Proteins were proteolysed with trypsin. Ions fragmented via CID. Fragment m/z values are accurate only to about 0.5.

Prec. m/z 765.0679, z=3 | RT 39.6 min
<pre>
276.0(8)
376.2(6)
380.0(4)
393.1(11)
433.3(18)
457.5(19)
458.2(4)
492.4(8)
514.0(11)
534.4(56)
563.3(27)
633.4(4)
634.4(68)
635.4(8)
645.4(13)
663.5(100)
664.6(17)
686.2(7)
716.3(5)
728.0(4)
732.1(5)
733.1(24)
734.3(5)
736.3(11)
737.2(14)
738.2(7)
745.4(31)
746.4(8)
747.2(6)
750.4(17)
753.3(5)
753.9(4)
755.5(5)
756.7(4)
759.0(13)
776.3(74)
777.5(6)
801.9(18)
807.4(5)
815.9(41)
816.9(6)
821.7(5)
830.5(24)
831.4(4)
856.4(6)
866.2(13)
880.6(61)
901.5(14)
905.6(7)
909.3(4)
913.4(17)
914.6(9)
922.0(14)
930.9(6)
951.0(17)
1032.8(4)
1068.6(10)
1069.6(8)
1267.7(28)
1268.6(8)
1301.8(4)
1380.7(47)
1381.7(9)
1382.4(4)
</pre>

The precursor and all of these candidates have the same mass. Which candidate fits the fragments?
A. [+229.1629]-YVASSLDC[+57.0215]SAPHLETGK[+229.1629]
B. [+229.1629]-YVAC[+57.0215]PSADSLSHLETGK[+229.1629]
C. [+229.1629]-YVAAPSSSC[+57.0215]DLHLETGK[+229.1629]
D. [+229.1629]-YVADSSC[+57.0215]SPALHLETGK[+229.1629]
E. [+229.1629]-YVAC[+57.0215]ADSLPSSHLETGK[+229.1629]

Final answer: C, [+229.1629]-YVAAPSSSC[+57.0215]DLHLETGK[+229.1629].

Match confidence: 99%
Identified fragments: 376.2: y1, 393.1: b1, 433.3: y2, 457.5: y6 2+, 492.4: b2, 514.0: y7 2+, 534.4: y3, 563.3: b3, 634.4: b4 or b10 2+, 645.4: y4-H2O, 663.5: y4, 664.6: y4 isotope, 750.4: b12-H2O 2+, 776.3: y5, 777.5: y5 isotope, 815.9: b13 2+, 830.5: y13 2+, 866.2: y14 2+, 880.6: b14 2+, 901.5: y15 2+, 905.6: b7, 913.4: y6, 922.0: b15-H2O 2+, 930.9: b15 2+, 951.0: y16 2+, 1267.7: b10, 1268.6: b10 isotope, 1301.8: y9, 1380.7: b11, 1381.7: b11 isotope